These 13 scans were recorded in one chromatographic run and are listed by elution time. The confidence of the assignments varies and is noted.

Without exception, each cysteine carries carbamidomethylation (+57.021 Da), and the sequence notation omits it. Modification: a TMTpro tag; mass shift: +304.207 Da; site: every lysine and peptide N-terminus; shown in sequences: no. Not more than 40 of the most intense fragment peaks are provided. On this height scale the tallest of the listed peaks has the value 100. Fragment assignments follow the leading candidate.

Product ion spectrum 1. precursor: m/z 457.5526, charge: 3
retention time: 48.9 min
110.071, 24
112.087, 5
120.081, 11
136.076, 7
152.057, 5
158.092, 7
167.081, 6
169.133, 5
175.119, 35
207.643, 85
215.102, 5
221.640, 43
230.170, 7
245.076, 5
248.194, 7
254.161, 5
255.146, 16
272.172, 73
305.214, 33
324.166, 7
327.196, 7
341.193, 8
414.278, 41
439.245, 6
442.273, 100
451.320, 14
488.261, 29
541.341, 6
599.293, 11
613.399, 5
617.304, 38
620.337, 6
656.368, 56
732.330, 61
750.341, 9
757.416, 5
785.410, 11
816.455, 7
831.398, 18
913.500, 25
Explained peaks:
110.071	H immonium
112.087	R-NH3 immonium
120.081	F immonium
158.092	y1-NH3
175.119	y1
215.102	VD internal
221.640	b1^2+
245.076	DE internal
254.161	y2-H2O
255.146	y2-NH3
272.172	y2
305.214	tag ion
341.193	y3-H3PO4
414.278	a1
442.273	b1
488.261	y4-H3PO4
541.341	b2
617.304	y5-H3PO4
656.368	b3
732.330	y6-H3PO4
757.416	a4
785.410	b4
831.398	y7-H3PO4
Likeliest peptide: HVDEFS[Phospho]PR 0.99
Formula: C51[13C]7H89N14[15N]2O20P
Species: Mus musculus

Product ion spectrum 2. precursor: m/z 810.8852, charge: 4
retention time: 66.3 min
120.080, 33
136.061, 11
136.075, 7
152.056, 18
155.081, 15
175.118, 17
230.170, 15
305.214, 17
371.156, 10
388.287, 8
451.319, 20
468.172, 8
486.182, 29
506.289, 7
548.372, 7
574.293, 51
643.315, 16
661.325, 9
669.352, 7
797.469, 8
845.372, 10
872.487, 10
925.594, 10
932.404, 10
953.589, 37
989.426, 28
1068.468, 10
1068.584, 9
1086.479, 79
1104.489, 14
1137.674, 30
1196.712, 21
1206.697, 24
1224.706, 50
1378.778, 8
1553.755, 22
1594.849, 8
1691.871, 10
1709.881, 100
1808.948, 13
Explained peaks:
120.080	F immonium
155.081	PG internal
175.118	y1
305.214	tag ion
371.156	PGTD internal
486.182	PGTDD internal
574.293	y5
643.315	y6-H3PO4
845.372	y8-H3PO4
925.594	a3
932.404	y9-H3PO4
953.589	b3
989.426	y10-H3PO4
1086.479	y11-H3PO4
1137.674	b5
1196.712	a6
1206.697	b6-H2O
1224.706	b6
1378.778	b8
1594.849	b10
1691.871	b11-H2O
1709.881	b11
1808.948	b12
Likeliest peptide: SKEPSSPGTDDVFTPGSSDS[Phospho]PSSQR 0.70; alternatively SKEPSSPGTDDVFTPGSS[Phospho]DSPSSQR 0.25
These differ only in where the modification sits.
Species: Mus musculus

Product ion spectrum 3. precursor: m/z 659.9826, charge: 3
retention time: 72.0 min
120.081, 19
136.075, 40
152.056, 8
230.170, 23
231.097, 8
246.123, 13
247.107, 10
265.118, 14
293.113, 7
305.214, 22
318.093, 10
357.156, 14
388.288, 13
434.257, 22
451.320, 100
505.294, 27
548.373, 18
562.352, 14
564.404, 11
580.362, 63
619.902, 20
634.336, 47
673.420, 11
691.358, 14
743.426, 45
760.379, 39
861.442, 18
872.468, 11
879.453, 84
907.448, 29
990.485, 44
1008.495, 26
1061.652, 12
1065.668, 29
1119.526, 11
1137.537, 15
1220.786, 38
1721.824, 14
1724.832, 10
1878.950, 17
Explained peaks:
120.081	F immonium
136.075	Y immonium
231.097	TE internal
265.118	EY-CO internal
293.113	EY internal
305.214	tag ion
434.257	b1
451.320	y1
505.294	b2
562.352	y2-H2O
580.362	y2
634.336	b3
691.358	b4
743.426	y3
760.379	b5-H3PO4
872.468	y4
907.448	b6-H3PO4
1008.495	b7-H3PO4
1137.537	b8-H3PO4
Likeliest peptide: EAEGS[Phospho]FTEYEK 0.95; alternatively EAEGSFT[Phospho]EYEK 0.05
These differ only in where the modification sits.
Formula: C72[13C]14H131N14[15N]4O32P
Species: Mus musculus

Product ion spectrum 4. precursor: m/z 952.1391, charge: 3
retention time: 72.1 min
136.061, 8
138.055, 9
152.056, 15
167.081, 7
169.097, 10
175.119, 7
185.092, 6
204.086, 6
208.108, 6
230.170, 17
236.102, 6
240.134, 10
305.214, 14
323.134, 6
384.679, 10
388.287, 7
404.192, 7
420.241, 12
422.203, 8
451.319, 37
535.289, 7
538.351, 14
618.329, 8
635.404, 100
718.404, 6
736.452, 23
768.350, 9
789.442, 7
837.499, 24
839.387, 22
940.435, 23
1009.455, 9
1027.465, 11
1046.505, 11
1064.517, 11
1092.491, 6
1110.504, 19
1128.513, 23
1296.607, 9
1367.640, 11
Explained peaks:
167.081	PS-H2O internal
169.097	PA internal
185.092	PS internal
240.134	PAA internal
305.214	tag ion
420.241	b1
451.319	y1
538.351	y2
635.404	y3
736.452	y4
768.350	b4
837.499	y5
839.387	b5
940.435	b6
1009.455	b7-H2O
1027.465	b7
1064.517	b8-CH4SO
1110.504	b8-H2O
1128.513	b8
1296.607	b10
1367.640	b11
Likeliest peptide: DSM[Oxidation]NATSTPAASS[Phospho]PSVLTTPSK 0.65; alternatively DSM[Oxidation]NATSTPAASSPS[Phospho]VLTTPSK 0.20; alternatively DSM[Oxidation]NATSTPAAS[Phospho]SPSVLTTPSK 0.10
These differ only in where the modification sits.
Species: Mus musculus

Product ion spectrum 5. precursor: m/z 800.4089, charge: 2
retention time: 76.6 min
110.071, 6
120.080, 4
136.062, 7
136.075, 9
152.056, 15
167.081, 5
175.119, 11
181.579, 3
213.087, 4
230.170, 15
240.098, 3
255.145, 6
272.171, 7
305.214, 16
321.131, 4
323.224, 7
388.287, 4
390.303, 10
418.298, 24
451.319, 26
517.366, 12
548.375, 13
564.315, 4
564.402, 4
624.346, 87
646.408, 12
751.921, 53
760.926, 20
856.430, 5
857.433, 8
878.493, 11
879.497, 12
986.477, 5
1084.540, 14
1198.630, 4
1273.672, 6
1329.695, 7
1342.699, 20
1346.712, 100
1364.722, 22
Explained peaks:
136.075	Y immonium
175.119	y1
255.145	y2-NH3
272.171	y2
305.214	tag ion
390.303	a1
418.298	b1
517.366	b2
624.346	y6
646.408	b3
856.430	y8-H3PO4
878.493	b5-H3PO4
879.497	b5-H3PO4 M+1
1084.540	y10-H3PO4
Likeliest peptide: IVEYS[Phospho]PPSAPR 0.99
Formula: C63[13C]7H112N15[15N]2O23P
Species: Mus musculus

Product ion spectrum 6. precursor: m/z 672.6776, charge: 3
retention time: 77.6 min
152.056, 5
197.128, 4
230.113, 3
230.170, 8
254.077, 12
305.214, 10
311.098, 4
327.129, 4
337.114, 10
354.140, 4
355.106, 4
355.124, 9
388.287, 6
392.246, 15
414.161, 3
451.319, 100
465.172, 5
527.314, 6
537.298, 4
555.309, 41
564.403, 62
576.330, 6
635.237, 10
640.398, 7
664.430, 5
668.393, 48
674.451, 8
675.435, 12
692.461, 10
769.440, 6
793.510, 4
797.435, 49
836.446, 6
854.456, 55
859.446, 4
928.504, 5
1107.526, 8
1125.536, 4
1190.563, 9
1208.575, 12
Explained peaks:
230.113	TQ internal
305.214	tag ion
392.246	b1
451.319	y1
527.314	a2
537.298	b2-H2O
555.309	b2
564.403	y2
640.398	a3
668.393	b3
674.451	y3-H2O
675.435	y3-NH3
692.461	y3
769.440	a4
793.510	y4
797.435	b4
836.446	b5-H2O
854.456	b5
1125.536	b8-H3PO4
Likeliest peptide: SYLEGSS[Phospho]DTQLK 0.80; alternatively SYLEGS[Phospho]SDTQLK 0.20
These differ only in where the modification sits.
Species: Mus musculus

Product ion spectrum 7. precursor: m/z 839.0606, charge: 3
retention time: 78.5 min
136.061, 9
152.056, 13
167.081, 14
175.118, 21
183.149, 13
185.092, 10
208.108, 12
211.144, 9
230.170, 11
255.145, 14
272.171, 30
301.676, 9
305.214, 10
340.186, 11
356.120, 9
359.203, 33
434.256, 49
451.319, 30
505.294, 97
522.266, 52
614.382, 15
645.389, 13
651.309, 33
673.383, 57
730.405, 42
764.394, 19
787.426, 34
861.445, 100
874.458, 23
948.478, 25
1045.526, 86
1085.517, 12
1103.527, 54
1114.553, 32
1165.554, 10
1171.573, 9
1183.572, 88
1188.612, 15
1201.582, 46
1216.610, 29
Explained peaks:
167.081	PS-H2O internal
175.118	y1
183.149	PL-CO internal
185.092	PS internal
211.144	PL internal
255.145	y2-NH3
272.171	y2
305.214	tag ion
340.186	PLE internal
359.203	y3
434.256	b1
505.294	b2
522.266	y4
645.389	a4
651.309	y5
673.383	b4
730.405	b5
764.394	y6
787.426	b6
861.445	y7
874.458	b7
948.478	y8
1045.526	y9
1085.517	b10-H2O
1103.527	b10
1114.553	y10-H3PO4
1188.612	a11
1201.582	y11-H3PO4
1216.610	b11
Likeliest peptide: EAPAGGSGDGLSS[Phospho]PSPLEYSPR 0.98
Formula: C98[13C]7H165N26[15N]2O41P
Species: Mus musculus

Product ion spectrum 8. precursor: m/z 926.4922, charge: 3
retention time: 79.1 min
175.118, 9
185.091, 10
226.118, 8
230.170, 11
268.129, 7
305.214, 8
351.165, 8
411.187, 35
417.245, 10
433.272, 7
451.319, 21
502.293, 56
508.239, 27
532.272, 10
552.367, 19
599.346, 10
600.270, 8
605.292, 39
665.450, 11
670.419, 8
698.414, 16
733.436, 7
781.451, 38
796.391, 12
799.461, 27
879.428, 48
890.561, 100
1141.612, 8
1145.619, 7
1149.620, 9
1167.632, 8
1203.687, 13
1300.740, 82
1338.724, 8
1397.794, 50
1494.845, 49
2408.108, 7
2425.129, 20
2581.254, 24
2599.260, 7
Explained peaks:
185.091	PS internal
226.118	PQ internal
305.214	tag ion
411.187	PPTD internal
433.272	b2
451.319	y1
502.293	b3-H3PO4
508.239	PPPTD internal
552.367	y2
599.346	b4-H3PO4
600.270	b3
605.292	PPPPTD internal
665.450	y3
698.414	b5-H3PO4
796.391	b5
799.461	b6-H3PO4
879.428	b6-H2O
890.561	y5
1203.687	y8
1300.740	y9
1397.794	y10
1494.845	y11
Likeliest peptide: GAS[Phospho]PVTPSTTPPPPTDPQLTK 0.99
Formula: C108[13C]14H200N25[15N]4O41P
Species: Mus musculus

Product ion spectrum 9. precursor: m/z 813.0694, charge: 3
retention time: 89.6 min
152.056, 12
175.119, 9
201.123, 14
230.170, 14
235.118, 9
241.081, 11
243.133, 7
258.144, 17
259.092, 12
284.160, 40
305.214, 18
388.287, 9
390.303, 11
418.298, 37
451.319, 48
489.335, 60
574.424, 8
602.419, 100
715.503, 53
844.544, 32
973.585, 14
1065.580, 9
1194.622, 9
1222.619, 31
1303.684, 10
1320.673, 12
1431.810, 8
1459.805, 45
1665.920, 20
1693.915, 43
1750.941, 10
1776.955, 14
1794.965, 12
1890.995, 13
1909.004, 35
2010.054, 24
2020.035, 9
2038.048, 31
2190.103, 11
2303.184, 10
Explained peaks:
201.123	y2-H3PO4
235.118	PH internal
241.081	EE-H2O internal
243.133	LE internal
259.092	EE internal
305.214	tag ion
390.303	a1
418.298	b1
489.335	b2
574.424	a3
602.419	b3
715.503	b4
844.544	b5
973.585	b6
1431.810	a10
1459.805	b10
1665.920	a12
1693.915	b12
1776.955	b13-H2O
1794.965	b13
1890.995	b14-H2O
1909.004	b14
2010.054	a15
2020.035	b15-H2O
2038.048	b15
Likeliest peptide: IALLEEENSRPHTNETS[Phospho]L 0.70; alternatively IALLEEENSRPHTNET[Phospho]SL 0.10; alternatively IALLEEENSRPHT[Phospho]NETSL 0.10; alternatively IALLEEENS[Phospho]RPHTNETSL 0.05
These differ only in where the modification sits.
Species: Mus musculus

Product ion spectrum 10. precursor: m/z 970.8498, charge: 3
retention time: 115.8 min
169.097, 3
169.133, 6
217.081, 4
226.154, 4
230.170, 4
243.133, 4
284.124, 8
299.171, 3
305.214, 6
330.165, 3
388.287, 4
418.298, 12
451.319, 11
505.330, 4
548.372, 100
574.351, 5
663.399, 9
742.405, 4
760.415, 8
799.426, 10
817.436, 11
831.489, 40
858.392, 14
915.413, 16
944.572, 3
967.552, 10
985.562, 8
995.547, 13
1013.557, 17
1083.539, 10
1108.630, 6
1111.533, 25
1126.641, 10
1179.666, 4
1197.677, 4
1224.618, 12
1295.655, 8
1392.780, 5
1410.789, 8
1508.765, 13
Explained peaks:
169.097	PA internal
217.081	SE internal
243.133	EL internal
284.124	EGP internal
299.171	LAN internal
305.214	tag ion
330.165	SEL internal
418.298	b1
451.319	y1
505.330	b2
548.372	y2
574.351	b3-H3PO4
663.399	y3
760.415	b5-H3PO4
817.436	b6-H3PO4
831.489	y5
858.392	b5
915.413	b6
944.572	y6
1013.557	b8-H3PO4
1083.539	a8
1111.533	b8
1126.641	b9-H3PO4
1197.677	b10-H3PO4
1224.618	b9
1295.655	b10
1410.789	b12-H3PO4
1508.765	b12
Likeliest peptide: LSS[Phospho]GEGPVLANVSELELPADPK 0.95
Formula: C113[13C]14H211N26[15N]4O44P
Species: Mus musculus

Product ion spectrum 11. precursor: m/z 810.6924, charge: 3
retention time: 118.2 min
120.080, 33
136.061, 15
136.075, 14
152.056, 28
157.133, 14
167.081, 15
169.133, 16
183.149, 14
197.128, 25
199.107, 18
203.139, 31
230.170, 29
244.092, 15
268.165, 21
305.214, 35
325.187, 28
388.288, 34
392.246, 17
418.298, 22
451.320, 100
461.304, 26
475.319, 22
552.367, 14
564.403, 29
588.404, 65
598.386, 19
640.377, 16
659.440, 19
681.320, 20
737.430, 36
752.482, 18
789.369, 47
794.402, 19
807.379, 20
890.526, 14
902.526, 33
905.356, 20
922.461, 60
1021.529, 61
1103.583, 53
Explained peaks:
203.139	y2
305.214	tag ion
392.246	b1
794.402	y7
807.379	b6-H3PO4
905.356	b6
1021.529	y9
Likeliest peptide: SSS[Phospho]SGDQSSDSLNS[Phospho]PTLLAL 0.20; alternatively SSSS[Phospho]GDQSSDSLNS[Phospho]PTLLAL 0.20; alternatively SS[Phospho]SSGDQSSDSLNS[Phospho]PTLLAL 0.20
These differ only in where the modification sits.

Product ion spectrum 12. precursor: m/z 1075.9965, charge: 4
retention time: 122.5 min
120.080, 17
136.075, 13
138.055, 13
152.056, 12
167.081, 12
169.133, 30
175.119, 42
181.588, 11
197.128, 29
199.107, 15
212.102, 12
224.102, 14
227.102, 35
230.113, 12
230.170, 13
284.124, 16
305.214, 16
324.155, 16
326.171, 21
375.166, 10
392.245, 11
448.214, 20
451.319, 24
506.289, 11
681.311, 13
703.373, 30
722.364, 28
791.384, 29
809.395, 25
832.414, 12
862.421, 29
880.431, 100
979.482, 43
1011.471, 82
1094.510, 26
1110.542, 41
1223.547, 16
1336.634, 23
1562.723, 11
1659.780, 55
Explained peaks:
120.080	F immonium
169.133	VP-CO internal
175.119	y1
197.128	VP internal
199.107	EP-CO internal
212.102	TQ-H2O internal
227.102	EP internal
230.113	TQ internal
284.124	PGE internal
305.214	tag ion
324.155	EPP internal
326.171	PVE internal
392.245	b1
448.214	y4
506.289	b2
681.311	PPELED internal
703.373	y7
722.364	b4
791.384	b5-H2O
809.395	b5
832.414	y8
862.421	b6-H2O
880.431	b6
979.482	y9
1011.471	b7
1094.510	y10
1110.542	b8
1223.547	y11
1336.634	y12
1562.723	y14
1659.780	y15
Likeliest peptide: SNTDSAMVLEEGS[Phospho]PGETQVPVEPPELEDFEAALGTDR 0.80; alternatively SNTDSAMVLEEGSPGET[Phospho]QVPVEPPELEDFEAALGTDR 0.10
These differ only in where the modification sits.

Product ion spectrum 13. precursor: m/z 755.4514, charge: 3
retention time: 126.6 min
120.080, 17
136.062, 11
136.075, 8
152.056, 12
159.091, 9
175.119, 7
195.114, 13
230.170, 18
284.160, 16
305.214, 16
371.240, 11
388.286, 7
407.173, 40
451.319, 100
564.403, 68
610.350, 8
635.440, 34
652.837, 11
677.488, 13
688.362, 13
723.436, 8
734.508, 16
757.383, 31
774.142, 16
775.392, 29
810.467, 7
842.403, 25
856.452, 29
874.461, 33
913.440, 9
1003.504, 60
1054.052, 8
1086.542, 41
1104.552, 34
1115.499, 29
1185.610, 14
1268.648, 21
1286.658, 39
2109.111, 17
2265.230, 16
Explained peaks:
136.075	Y immonium
305.214	tag ion
451.319	y1
564.403	y2
635.440	y3
688.362	b3
734.508	y4
757.383	b4-H2O
775.392	b4
856.452	b5-H2O
874.461	b5
1003.504	b6
1086.542	b7-H2O
1104.552	b7
1185.610	b8-H2O
1286.658	b9-H2O
Likeliest peptide: GYYSVETVTLLVALK 0.99
Formula: C94[13C]14H176N18[15N]4O29

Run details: The sample was prepared from Mus musculus. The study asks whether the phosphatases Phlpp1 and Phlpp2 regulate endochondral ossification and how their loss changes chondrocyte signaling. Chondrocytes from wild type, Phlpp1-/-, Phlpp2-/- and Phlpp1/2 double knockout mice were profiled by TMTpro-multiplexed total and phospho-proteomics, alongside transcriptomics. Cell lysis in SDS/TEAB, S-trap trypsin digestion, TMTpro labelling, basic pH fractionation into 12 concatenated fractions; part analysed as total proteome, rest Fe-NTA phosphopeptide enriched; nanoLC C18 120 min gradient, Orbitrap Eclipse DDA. Sample details: material: chondrocytes; extract: phosphopeptide enriched (Fe-NTA); fraction: 07. Enzyme: trypsin.